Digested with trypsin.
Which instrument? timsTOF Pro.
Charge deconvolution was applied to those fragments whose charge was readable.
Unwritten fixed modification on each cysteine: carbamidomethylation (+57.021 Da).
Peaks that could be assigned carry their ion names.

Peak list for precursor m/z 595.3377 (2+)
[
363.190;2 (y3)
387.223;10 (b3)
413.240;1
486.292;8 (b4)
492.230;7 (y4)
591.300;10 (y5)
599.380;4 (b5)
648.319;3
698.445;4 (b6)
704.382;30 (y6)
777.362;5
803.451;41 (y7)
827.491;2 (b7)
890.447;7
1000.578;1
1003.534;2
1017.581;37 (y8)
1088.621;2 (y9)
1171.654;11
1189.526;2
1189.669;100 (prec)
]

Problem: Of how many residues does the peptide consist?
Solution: 10 residues long.

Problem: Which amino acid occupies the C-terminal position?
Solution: It is lysine (K).

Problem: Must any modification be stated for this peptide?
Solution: Yes, the peptide is modified: hydroxyisobutyrylation on K3.

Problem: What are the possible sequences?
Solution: TAK[hydroxyisobutyryl]VLVEDTK
Certainty: 90%

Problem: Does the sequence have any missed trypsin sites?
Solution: The peptide contains none.

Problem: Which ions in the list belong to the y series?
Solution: y3, y4, y5, y6, y7, y8 and y9.

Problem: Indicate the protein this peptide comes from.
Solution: Talin-1 (Tln1, P26039), residues 2022 to 2031.